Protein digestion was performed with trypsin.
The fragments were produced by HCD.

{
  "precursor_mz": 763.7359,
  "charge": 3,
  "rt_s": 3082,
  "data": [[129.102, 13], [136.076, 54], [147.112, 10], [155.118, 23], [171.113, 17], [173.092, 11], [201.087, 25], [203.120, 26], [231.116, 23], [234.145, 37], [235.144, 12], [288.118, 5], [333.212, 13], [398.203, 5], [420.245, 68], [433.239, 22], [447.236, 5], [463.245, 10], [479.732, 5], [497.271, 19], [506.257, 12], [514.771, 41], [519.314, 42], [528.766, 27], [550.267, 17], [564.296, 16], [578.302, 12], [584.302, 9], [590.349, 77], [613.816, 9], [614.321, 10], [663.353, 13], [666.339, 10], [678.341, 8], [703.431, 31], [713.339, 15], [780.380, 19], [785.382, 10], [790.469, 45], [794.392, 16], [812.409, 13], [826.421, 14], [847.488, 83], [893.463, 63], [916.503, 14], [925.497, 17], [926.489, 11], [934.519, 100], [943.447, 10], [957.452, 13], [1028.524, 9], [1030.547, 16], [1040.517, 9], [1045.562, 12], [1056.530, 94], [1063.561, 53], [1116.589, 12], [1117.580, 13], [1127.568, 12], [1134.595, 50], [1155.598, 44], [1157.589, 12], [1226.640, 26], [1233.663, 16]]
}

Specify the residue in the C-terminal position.
K, that is, lysine.

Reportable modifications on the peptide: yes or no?
No modifications to list.

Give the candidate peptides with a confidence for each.
VMLGQHNLYVAESGSLAVSVSK
Confidence in the match: near certain, 99%
Other candidates: n/a

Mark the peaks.
147.112 [y1 +K], 234.145 [y2 +S], 333.212 [y3 +V], 420.245 [y4 +S], 519.314 [y5 +V], 590.349 [y6 +A], 703.431 [y7 +L], 790.469 [y8 +S], 847.488 [y9 +G], 934.519 [y10 +S], 1063.561 [y11 +E], 1134.595 [y12 +A], 1233.663 [y13 +V], 231.116 [b2 +VM], 666.339 [b6], 780.380 [b7 +N], 893.463 [b8 +L], 447.236 [b8^2], 1056.530 [b9 +Y], 528.766 [b9^2], 1155.598 [b10 +V], 578.302 [b10^2], 1226.640 [b11 +A], 613.816 [b11^2], 678.341 [b12^2 +E], 1028.524 [b20^2], 129.102 [y1-H2O], 916.503 [y10-H2O], 1045.562 [y11-H2O], 1116.589 [y12-H2O], 1117.580 [y12-NH3], 713.339 [b13-NH3^2], 203.120 [a2], 171.113 [int. LG], 173.092 [int. AE-CO], 201.087 [int. AE], 288.118 [int. AES], 136.076 [imm(Y)], 614.321 [b11^2+i]

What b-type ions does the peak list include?
b2, b6, b7, b8, b9, b10, b11, b12 and b20.